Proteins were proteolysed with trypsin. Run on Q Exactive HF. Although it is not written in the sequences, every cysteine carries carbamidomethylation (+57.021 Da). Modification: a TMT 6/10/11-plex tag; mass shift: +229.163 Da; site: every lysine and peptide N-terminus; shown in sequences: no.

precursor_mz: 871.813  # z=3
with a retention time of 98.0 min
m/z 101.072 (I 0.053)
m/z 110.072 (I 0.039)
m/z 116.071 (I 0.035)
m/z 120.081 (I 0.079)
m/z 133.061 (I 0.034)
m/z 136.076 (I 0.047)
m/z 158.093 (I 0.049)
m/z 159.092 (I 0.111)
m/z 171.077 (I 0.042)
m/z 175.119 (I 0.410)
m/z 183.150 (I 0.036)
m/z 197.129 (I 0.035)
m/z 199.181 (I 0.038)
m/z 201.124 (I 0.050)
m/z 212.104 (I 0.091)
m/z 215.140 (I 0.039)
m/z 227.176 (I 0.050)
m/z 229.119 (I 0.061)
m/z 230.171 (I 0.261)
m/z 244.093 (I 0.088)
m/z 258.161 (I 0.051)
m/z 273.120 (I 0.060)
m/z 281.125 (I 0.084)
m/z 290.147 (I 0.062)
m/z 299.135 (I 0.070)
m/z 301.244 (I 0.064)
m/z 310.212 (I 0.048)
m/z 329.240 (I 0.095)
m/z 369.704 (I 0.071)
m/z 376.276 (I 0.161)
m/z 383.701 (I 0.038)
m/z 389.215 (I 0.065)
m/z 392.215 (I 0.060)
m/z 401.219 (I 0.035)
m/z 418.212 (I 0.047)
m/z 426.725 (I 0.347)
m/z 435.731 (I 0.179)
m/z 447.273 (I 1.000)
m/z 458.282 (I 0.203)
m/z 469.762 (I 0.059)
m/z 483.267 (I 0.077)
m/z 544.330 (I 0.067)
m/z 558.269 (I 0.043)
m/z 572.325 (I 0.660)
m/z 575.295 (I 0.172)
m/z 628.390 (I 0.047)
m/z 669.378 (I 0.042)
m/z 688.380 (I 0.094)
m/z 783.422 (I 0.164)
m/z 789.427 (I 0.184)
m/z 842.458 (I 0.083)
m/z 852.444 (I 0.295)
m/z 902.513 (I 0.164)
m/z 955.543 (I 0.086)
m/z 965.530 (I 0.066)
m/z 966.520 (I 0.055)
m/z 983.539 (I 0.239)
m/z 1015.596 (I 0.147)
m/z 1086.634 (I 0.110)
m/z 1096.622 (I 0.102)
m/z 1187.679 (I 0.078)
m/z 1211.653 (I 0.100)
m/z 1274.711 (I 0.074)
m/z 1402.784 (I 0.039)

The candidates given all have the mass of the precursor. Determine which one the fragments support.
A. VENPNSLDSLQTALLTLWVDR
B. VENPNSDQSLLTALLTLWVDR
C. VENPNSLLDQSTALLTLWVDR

It's C: VENPNSLLDQSTALLTLWVDR. How many b and y ions does each candidate match? 16 for A, 15 for B and 20 for C.

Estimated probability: 99%
Peak annotations:
101.072 immonium Q
158.093 y1-NH3
159.092 immonium W
175.119 y1
197.129 internal LT-H2O
199.181 internal LL-CO
201.124 internal SL
212.104 internal NP
215.140 internal LT
227.176 internal LL
229.119 internal LD
230.171 tag ion
244.093 internal EN
273.120 y2-NH3
281.125 internal PNS-H2O
290.147 y2
299.135 internal PNS
301.244 a1
329.240 b1
389.215 y3
401.219 internal TLW
458.282 b2
544.330 a3
558.269 y4-NH3
572.325 b3
575.295 y4
669.378 b4
688.380 y5
783.422 b5
789.427 y6
852.444 b6-H2O
902.513 y7
955.543 a7
965.530 b7-H2O
966.520 b7-NH3
983.539 b7
1015.596 y8
1086.634 y9
1096.622 b8
1187.679 y10
1211.653 b9
1274.711 y11
1402.784 y12